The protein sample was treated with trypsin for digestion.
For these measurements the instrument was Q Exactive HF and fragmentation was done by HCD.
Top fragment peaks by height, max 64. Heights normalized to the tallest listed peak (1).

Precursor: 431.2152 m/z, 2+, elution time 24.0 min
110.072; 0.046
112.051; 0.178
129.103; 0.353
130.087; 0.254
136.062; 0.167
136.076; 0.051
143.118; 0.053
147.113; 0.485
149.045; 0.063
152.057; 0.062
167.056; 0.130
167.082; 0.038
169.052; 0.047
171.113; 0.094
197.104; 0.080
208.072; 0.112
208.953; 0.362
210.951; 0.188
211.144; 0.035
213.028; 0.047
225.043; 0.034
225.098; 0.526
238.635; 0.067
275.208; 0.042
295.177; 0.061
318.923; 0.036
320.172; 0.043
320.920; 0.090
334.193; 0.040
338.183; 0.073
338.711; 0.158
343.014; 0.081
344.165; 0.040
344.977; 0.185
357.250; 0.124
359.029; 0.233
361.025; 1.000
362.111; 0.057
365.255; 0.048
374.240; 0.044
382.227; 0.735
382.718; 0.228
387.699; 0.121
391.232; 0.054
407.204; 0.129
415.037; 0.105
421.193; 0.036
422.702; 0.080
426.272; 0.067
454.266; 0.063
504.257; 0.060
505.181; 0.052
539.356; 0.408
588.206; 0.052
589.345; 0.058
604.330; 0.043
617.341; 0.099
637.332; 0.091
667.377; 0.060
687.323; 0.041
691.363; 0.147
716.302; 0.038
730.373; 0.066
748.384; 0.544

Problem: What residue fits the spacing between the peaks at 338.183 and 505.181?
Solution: Between the peaks lies a gap of 166.998, matching serine (S) with phosphorylation, for which the residue mass is 166.998.

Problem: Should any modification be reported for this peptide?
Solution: Yes. On the peptide: phosphorylation on S4.

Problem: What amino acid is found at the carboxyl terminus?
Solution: Lysine, K.

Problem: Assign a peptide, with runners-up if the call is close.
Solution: SHIS(ph)PLK (98%)

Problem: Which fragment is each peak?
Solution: 382.227 = parent-98^2+, 225.098 = b2, 147.113 = y1, 539.356 = y5-98, 129.103 = y1-18, 130.087 = y1-17, 338.711 = y6-98^2+, 407.204 = b4-98, 357.250 = y3, 387.699 = y6^2+, 617.341 = b6-98, 637.332 = y5, 422.702 = parent-17^2+, 197.104 = a2, 338.183 = b3, 426.272 = y4-98, 504.257 = b5-98, 505.181 = b4, 110.072 = immonium H, 320.172 = b3-18

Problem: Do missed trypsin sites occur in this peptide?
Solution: No site was missed.